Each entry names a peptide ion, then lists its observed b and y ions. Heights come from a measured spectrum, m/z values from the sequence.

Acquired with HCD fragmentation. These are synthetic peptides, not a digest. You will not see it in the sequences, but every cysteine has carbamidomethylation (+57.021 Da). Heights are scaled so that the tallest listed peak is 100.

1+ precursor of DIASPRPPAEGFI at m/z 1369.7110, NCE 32
229.1183 (2.0) "b2"
300.1554 (3.0) "b3"
387.1874 (4.0) "b4"
633.3243 (3.0) "y6"
640.3413 (47.0) "b6"
730.3770 (100.0) "y7"
905.4839 (3.0) "b9"
983.5309 (17.0) "y9"
1034.5265 (29.0) "b10"
1070.5629 (5.0) "y10"
1091.5480 (2.0) "b11"
1141.6000 (11.0) "y11"
1238.6165 (4.0) "b12"
1254.6841 (70.0) "y12"

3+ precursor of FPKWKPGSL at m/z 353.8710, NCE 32
132.1019 (37.0) "y1"
219.1339 (14.0) "y2"
245.1284 (6.0) "b2"
276.1554 (3.0) "y3"
373.2082 (100.0) "y4"
408.2423 (10.0) "y7 2+"
421.2396 (1.0) "b7 2+"
456.7687 (8.0) "y8 2+"
501.3031 (25.0) "y5"
559.3027 (7.0) "b4"
687.3824 (26.0) "y6"
815.4774 (15.0) "y7"

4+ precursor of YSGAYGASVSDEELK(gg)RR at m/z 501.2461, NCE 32
175.1190 (4.0) "y1"
251.1026 (3.0) "b2"
308.1241 (3.0) "b3"
343.7246 (2.0) "y4 2+"
379.1612 (7.0) "b4"
408.2459 (3.0) "y5 2+"
472.7672 (23.0) "y6 2+"
530.2807 (13.0) "y7 2+"
542.2245 (2.0) "b5"
573.7968 (100.0) "y8 2+"
599.2460 (5.0) "b6"
623.3309 (25.0) "y9 2+"
666.8469 (49.0) "y10 2+"
670.2831 (2.0) "b7"
702.3655 (7.0) "y11 2+"
730.8762 (12.0) "y12 2+"
757.3151 (1.0) "b8"
812.4079 (4.0) "y13 2+"

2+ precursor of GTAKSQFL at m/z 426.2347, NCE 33
132.1019 (100.0) "y1"
159.0764 (38.0) "b2"
279.1703 (45.0) "y2"
358.2085 (13.0) "b4"
445.2405 (12.0) "b5"
494.2609 (3.0) "y4"
573.2991 (94.0) "b6"
622.3559 (18.0) "y5"
693.3930 (40.0) "y6"
720.3675 (18.0) "b7"

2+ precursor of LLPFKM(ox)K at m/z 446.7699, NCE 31
147.1128 (1.0) "y1"
227.1754 (17.0) "b2"
294.1482 (12.0) "y2"
333.6858 (100.0) "y5 2+"
390.2278 (6.0) "y6 2+"
422.2432 (12.0) "y3"
569.3116 (14.0) "y4"
666.3643 (69.0) "y5"
779.4484 (1.0) "y6"

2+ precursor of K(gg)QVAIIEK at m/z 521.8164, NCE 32
147.1128 (89.0) "y1"
276.1554 (43.0) "y2"
371.2037 (21.0) "b2"
389.2395 (46.0) "y3"
470.2722 (26.0) "b3"
502.3235 (12.0) "y4"
541.3093 (22.0) "b4"
573.3607 (41.0) "y5"
654.3933 (53.0) "b5"
672.4291 (100.0) "y6"
767.4774 (28.0) "b6"

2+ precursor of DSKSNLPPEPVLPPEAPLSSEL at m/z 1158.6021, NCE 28
261.1445 (1.0) "y2"
331.1612 (2.0) "b3"
348.1765 (1.0) "y3"
418.1932 (1.0) "b4"
435.2086 (3.0) "y4"
532.2361 (4.0) "b5"
645.3454 (73.0) "y6"
716.3825 (11.0) "y7"
742.3730 (6.0) "b7"
884.9594 (2.0) "b17 2+"
941.5015 (3.0) "b18 2+"
942.4778 (7.0) "y9"
968.4683 (20.0) "b9"
985.0175 (1.0) "b19 2+"
1028.5334 (3.0) "b20 2+"
1039.5306 (100.0) "y10"
1093.0548 (2.0) "b21 2+"
1152.6146 (7.0) "y11"
1164.5895 (8.0) "b11"
1277.6736 (33.0) "b12"
1348.7358 (4.0) "y13"

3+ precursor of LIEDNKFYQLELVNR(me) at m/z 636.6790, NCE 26
189.1346 (1.0) "y1"
227.1754 (19.0) "b2"
303.1775 (3.0) "y2"
356.2180 (2.0) "b3"
379.2320 (2.0) "y6 2+"
402.2459 (9.0) "y3"
515.3300 (13.0) "y4"
576.2902 (5.0) "b9 2+"
632.8323 (2.0) "b10 2+"
644.3726 (17.0) "y5"
662.3746 (2.0) "y10 2+"
697.3535 (3.0) "b11 2+"
719.3961 (11.0) "y11 2+"
757.4567 (16.0) "y6"
776.9095 (13.0) "y12 2+"
841.4308 (100.0) "y13 2+"
860.4512 (2.0) "b7"
885.5153 (4.0) "y7"
897.9729 (13.0) "y14 2+"
1023.5146 (2.0) "b8"
1048.5786 (7.0) "y8"
1151.5731 (4.0) "b9"
1195.6470 (5.0) "y9"

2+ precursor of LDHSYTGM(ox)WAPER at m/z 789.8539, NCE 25
175.1190 (42.8) "y1"
366.1772 (71.4) "b3"
401.2143 (71.4) "y3"
453.2092 (28.6) "b4"
472.2514 (14.3) "y4"
675.7984 (100.0) "y11 2+"
717.3203 (14.3) "b6"
733.3119 (28.6) "y12 2+"
862.3876 (42.8) "y7"
963.4353 (42.8) "y8"
1126.4987 (57.1) "y9"
1178.4935 (28.6) "b10"
1213.5306 (57.1) "y10"

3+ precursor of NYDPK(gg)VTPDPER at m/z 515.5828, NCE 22
175.1190 (4.0) "y1"
278.1135 (28.0) "b2"
307.1506 (50.0) "y5 2+"
357.6745 (22.0) "y6 2+"
393.1405 (13.0) "b3"
401.2143 (32.0) "y3"
416.2034 (3.0) "b6 2+"
466.7272 (14.0) "b7 2+"
528.2776 (4.0) "y8 2+"
576.8040 (50.0) "y9 2+"
613.2940 (100.0) "y5"
634.3175 (57.0) "y10 2+"
714.3417 (27.0) "y6"
715.8492 (9.0) "y11 2+"
732.3311 (9.0) "b5"
813.4101 (10.0) "y7"
831.3995 (10.0) "b6"
932.4472 (7.0) "b7"

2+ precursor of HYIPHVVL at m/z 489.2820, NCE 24
132.1019 (9.0) "y1"
231.1703 (13.0) "y2"
301.1295 (7.0) "b2"
324.6663 (58.0) "b5 2+"
374.2005 (100.0) "b6 2+"
414.2136 (5.0) "b3"
423.7347 (80.0) "b7 2+"
564.3504 (5.0) "y5"
648.3253 (19.0) "b5"
677.4344 (5.0) "y6"
747.3937 (11.0) "b6"
840.4978 (4.0) "y7"
846.4621 (5.0) "b7"

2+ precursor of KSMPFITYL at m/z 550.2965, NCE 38
132.1019 (97.0) "y1"
216.1343 (9.0) "b2"
295.1652 (100.0) "y2"
347.1747 (33.0) "b3"
396.2129 (5.0) "y3"
403.2175 (5.0) "b7 2+"
444.2275 (18.0) "b4"
591.2960 (94.0) "b5"
656.3654 (10.0) "y5"
704.3800 (33.0) "b6"
805.4277 (27.0) "b7"
968.4910 (7.0) "b8"

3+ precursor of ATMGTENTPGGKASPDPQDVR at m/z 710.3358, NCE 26
173.0921 (19.1) "b2"
175.1190 (2.9) "y1"
274.1874 (8.8) "y2"
307.6665 (2.9) "y5 2+"
361.1540 (5.9) "b4"
413.7063 (13.2) "y7 2+"
457.2223 (2.9) "y8 2+"
462.2017 (2.9) "b5"
614.3256 (36.8) "y5"
652.3010 (4.4) "b14 2+"
662.3362 (58.8) "y13 2+"
700.8274 (5.9) "b15 2+"
712.8600 (19.1) "y14 2+"
758.3408 (2.9) "b16 2+"
769.8815 (26.5) "y15 2+"
806.3349 (4.4) "b8"
826.4053 (22.1) "y7"
834.4028 (29.4) "y16 2+"
884.9266 (26.5) "y17 2+"
913.4374 (100.0) "y8"
978.9576 (50.0) "y19 2+"
984.4745 (4.4) "y9"

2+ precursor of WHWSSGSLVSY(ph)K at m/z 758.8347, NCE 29
147.1128 (13.0) "y1"
324.1455 (100.0) "b2"
390.1425 (11.0) "y2"
477.1745 (27.0) "y3"
510.2248 (26.0) "b3"
597.2568 (5.0) "b4"
665.7950 (42.0) "y11 2+"
833.3804 (6.0) "y7"
920.4125 (17.0) "y8"
1007.4445 (37.0) "y9"
1040.4949 (14.0) "b9"
1193.5238 (94.0) "y10"